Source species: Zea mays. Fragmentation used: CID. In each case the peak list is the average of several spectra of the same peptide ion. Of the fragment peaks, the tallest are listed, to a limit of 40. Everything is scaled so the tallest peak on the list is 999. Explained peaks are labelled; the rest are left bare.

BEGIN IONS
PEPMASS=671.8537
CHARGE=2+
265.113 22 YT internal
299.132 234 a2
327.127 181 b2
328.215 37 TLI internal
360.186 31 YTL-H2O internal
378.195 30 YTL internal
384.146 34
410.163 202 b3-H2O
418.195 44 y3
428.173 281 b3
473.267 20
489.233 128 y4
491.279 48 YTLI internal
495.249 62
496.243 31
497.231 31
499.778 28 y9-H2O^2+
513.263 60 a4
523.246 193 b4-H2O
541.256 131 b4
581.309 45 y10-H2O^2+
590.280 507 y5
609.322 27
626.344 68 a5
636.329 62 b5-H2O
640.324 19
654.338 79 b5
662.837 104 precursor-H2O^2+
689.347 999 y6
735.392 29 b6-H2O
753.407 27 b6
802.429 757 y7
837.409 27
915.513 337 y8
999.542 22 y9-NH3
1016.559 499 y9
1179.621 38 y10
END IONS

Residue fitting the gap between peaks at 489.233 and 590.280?
The gap comes to 101.047. The residue that fits is threonine (T), residue mass 101.048.

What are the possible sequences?
1. YYTLIVTANER, almost certain, 99%

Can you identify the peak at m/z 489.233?
Ion: y4. m/z: 489.233. Corresponds to the last 4 residues (ANER), charge 1+.

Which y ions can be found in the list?
y3, y4, y5, y6, y7, y8, y9 and y10.

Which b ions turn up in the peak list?
b2, b3, b4, b5 and b6.